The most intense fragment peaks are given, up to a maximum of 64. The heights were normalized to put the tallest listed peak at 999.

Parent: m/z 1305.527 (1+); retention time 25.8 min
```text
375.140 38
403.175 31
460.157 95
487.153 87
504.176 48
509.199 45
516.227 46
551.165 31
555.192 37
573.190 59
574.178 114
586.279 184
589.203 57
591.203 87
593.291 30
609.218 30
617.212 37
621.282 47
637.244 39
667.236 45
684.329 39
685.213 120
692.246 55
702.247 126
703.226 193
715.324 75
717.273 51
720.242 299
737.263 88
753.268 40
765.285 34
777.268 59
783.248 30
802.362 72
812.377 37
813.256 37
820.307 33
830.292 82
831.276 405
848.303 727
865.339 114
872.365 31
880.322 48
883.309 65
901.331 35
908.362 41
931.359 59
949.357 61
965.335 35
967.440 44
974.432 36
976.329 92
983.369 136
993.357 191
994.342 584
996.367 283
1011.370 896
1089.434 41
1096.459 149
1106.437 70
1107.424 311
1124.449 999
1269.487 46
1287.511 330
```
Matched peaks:
1124.449: b9
1011.370: b8
848.303: b7
994.342: b8-NH3
831.276: b7-NH3
1287.511: prec-H2O
1107.424: b9-NH3
720.242: b6
703.226: b6-NH3
993.357: b8-H2O
586.279: y4
1096.459: a9
983.369: a8
702.247: b6-H2O
574.178: b5-NH3
591.203: b5
830.292: b7-H2O
715.324: y5
802.362: y6
1106.437: b9-H2O
573.190: b5-H2O
692.246: a6
504.176: b4
375.140: b3
820.307: a7
Best hit: QMDESEQYLY (high)
Formula: C56H80N12O22S
Calculated monoisotopic mass: 1304.5231 Da
Intensity explained: 74%
Cleavages seen: 7 of 9
Protein match: Kinesin-associated protein 3 (KIFAP3, Q92845)
Taxon: Homo sapiens
Neutral mass: 1304.520 Da

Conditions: Source organism: Homo sapiens. Sample conditions: material: pleural effusion cells; clinical group: epithelioid malignant pleural mesothelioma; extract: HLA class I peptides (W6/32 immunoprecipitation). The experiment did not involve protease digestion of the sample. Acquisition was done on Bruker Daltonics timsTOF series.